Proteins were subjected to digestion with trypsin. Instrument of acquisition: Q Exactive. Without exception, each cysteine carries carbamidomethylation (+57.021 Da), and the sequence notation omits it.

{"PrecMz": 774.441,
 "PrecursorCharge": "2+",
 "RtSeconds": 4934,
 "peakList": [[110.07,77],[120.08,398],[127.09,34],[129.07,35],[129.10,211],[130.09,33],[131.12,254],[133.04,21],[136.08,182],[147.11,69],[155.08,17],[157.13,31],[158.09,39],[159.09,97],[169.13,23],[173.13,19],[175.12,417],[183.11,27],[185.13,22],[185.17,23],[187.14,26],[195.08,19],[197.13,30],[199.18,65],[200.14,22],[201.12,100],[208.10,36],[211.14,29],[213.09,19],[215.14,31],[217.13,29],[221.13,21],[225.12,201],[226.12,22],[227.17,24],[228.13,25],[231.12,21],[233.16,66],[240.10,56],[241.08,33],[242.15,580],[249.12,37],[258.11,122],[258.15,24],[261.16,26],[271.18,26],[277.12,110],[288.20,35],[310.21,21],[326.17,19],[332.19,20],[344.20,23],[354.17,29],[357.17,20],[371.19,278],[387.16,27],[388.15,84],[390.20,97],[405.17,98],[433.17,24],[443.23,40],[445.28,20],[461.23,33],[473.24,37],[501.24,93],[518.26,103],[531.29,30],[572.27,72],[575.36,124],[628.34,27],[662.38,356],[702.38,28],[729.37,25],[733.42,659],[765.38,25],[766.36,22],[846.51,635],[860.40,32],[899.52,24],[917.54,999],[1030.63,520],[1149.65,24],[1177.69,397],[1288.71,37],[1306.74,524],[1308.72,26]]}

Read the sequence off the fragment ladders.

With m/z 774.441 and charge 2+, the precursor has a neutral mass of 1546.867 Da.

Reading the y ions from the C-terminus, with water plus a proton (19.018) as the start:
y1 175.12: +156.10 = R
y2 288.20: +113.08 = L/I
y ion 575.36: +287.16 = a gap that fits M + R (order open)
y ion 662.38: +87.02 = S
y ion 733.42: +71.04 = A
y ion 846.51: +113.09 = L/I
y ion 917.54: +71.03 = A
y ion 1030.63: +113.09 = L/I
y ion 1177.69: +147.06 = F
y ion 1306.74: +129.05 = E
What remains between the final y ion and the whole peptide (MH+)? 241.13 = a gap that fits L/I + Q (order open)

b series, read from the N-terminus, beginning at a proton (1.007):
b2 242.15: +241.14 = a gap that fits L/I + Q (order open)
b3 371.19: +129.04 = E
b4 518.26: +147.07 = F
b6 702.38: +184.12 = a gap that fits A + L/I (order open)

Putting the steps together: <241.14>EFLALAS<287.16>LR. This is not a full sequence. L is written for L/I.

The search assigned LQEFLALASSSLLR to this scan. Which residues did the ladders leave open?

LQ weighs 241.143, for the gap of 241.14.
SSL weighs 287.148, for the gap of 287.16.
Total: 1546.872 Da calculated, 1546.867 Da from the precursor.

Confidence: confident
Fragment ions: y1 175.12, y2 288.20, y5 575.36, y6 662.38, y7 733.42, y8 846.51, y9 917.54, y10 1030.63, y11 1177.69, y12 1306.74, b2 242.15, b3 371.19, b4 518.26, b6 702.38, y1-NH3 158.09, y2-NH3 271.18, y9-H2O 899.52, b2-NH3 225.12, b3-NH3 354.17, b4-NH3 501.24, LA-CO internal 157.13, SL-CO internal 173.13, SL-H2O internal 183.11, LA internal 185.13, LL-CO internal 199.18, SL internal 201.12, LL internal 227.17, FL-CO internal 233.16, QE-H2O internal 240.10, EF-CO internal 249.12, QE internal 258.11, FL internal 261.16, EF internal 277.12, FLA internal 332.19, QEF-H2O internal 387.16, EFL internal 390.20, QEF internal 405.17, FLAL internal 445.28, imm. F 120.08